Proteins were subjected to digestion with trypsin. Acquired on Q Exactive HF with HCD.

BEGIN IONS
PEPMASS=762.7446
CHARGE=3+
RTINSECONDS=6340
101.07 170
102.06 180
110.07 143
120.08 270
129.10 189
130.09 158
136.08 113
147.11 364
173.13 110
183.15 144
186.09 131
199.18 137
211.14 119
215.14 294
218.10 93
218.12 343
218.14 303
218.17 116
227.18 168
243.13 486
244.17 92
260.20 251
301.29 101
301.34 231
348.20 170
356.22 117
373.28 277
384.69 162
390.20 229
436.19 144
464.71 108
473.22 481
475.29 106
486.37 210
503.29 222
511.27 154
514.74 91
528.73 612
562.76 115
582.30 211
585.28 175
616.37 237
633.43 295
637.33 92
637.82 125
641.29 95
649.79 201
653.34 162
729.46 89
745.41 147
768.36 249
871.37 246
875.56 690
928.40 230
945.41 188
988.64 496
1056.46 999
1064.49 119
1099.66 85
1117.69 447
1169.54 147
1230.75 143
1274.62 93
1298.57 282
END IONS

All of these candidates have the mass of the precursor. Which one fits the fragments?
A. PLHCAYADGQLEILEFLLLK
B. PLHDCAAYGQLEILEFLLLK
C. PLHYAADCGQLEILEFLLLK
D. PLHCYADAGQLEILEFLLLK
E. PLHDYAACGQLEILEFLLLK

C: PLHYAADCGQLEILEFLLLK.

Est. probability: 99%
Annotated peaks:
| m/z | ion |
|---|---|
| 101.07 | Imm-Q |
| 102.06 | Imm-E |
| 110.07 | Imm-H |
| 120.08 | Imm-F |
| 129.10 | y(1)-H2O |
| 130.09 | y(1)-NH3 |
| 136.08 | Imm-Y |
| 147.11 | y(1) |
| 183.15 | a(2) |
| 186.09 | GQ internal |
| 199.18 | IL-CO internal |
| 211.14 | b(2) |
| 215.14 | LE-CO internal |
| 227.18 | IL internal |
| 243.13 | LE internal |
| 260.20 | y(2) |
| 348.20 | b(3) |
| 356.22 | LEI internal |
| 373.28 | y(3) |
| 384.69 | b(7)++ |
| 390.20 | LEF internal |
| 436.19 | b(8)++ |
| 464.71 | b(9)++ |
| 486.37 | y(4) |
| 503.29 | ILEF internal |
| 511.27 | b(4) |
| 528.73 | b(10)++ |
| 582.30 | b(5) |
| 585.28 | b(11)++ |
| 633.43 | y(5) |
| 641.29 | b(12)-NH3++ |
| 649.79 | b(12)++ |
| 653.34 | b(6) |
| 768.36 | b(7) |
| 871.37 | b(8) |
| 875.56 | y(7) |
| 928.40 | b(9) |
| 988.64 | y(8) |
| 1056.46 | b(10) |
| 1099.66 | y(9)-H2O |
| 1117.69 | y(9) |
| 1169.54 | b(11) |
| 1230.75 | y(10) |
| 1298.57 | b(12) |